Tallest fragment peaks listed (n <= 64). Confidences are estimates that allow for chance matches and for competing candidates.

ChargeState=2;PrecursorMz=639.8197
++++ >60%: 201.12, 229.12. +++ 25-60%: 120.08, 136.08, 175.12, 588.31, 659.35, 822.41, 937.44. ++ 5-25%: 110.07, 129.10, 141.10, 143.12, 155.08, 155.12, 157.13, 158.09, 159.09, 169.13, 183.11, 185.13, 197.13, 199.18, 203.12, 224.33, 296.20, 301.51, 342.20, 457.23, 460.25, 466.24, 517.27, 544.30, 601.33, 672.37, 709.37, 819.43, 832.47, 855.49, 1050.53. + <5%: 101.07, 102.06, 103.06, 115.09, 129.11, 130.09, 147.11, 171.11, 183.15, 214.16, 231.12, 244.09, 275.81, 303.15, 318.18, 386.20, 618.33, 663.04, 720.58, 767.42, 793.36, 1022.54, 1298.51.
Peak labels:
mz,ion
175.12,y1
460.25,y4
517.27,y5
588.31,y6
659.35,y7
822.41,y8
937.44,y9
1050.53,y10
229.12,b2
342.20,b3
457.23,b4
158.09,y1-NH3
386.20,y3-NH3
201.12,a2
102.06,imm E
136.08,imm Y
ID: DLLDYAAGGVER
Reliability: confident, 99%
Chemical formula: C55H87N15O20 | Theoretical neutral mass: 1277.6252 Da | Taxon: Streptomyces peucetius | Precursor neutral mass: 1277.625 Da

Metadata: In terms of species, the sample is from Streptomyces peucetius subsp. caesius. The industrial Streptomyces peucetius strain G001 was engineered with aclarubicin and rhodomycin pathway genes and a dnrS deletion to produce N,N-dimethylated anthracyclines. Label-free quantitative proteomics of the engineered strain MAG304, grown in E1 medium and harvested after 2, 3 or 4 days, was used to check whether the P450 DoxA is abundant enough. The digestion used trypsin. The instrument in this experiment was Q Exactive HF; ions were fragmented by HCD.